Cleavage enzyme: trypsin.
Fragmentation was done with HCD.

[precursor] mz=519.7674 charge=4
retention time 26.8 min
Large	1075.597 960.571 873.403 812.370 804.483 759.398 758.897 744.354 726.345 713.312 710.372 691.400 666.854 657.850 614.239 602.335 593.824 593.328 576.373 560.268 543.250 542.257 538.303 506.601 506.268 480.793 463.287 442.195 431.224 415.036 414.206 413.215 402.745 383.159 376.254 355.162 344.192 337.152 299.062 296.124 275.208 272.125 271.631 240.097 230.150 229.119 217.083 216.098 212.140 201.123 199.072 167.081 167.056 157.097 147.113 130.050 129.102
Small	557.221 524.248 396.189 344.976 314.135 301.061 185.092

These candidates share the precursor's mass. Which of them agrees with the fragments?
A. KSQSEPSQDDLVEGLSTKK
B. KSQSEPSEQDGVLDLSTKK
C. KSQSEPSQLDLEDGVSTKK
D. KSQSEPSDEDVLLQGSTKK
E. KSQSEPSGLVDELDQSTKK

Candidate B, KSQSEPSEQDGVLDLSTKK.

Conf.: 99%
Fragment ions: 560.27 = b5, 804.48 = y7, 691.40 = y6, 129.10 = y1-H2O, 759.40 = y14++ isotope, 576.37 = y5, 463.29 = y4, 758.90 = y14++, 593.82 = y11-NH3++, 542.26 = b5-H2O, 413.22 = b4-H2O, 402.75 = y7++, 506.60 = y14+++ isotope, 199.07 = internal SE-H2O, 431.22 = b4, 726.35 = b7-H2O, 1075.60 = y10, 506.27 = y14+++, 960.57 = y9, 710.37 = y13++, 229.12 = internal LD, 538.30 = y10++, 593.33 = y11-H2O++, 216.10 = internal SQ, 271.63 = b5-H2O++, 376.25 = y3, 480.79 = y9++, 344.19 = b3, 657.85 = y12-H2O++, 275.21 = y2, 201.12 = internal LS, 744.35 = b7, 147.11 = y1, 230.15 = internal TK, 217.08 = internal SE, 614.24 = internal PSEQDG, 602.34 = y11++, 157.10 = internal GV, 272.13 = b5-NH3++, 167.08 = internal PS-H2O, 666.85 = y12++, 442.20 = internal QSEP, 873.40 = b8, 212.14 = internal TK-H2O, 296.12 = internal SEP-H2O, 557.22 = internal PSEQD, 314.14 = internal SEP, 185.09 = internal PS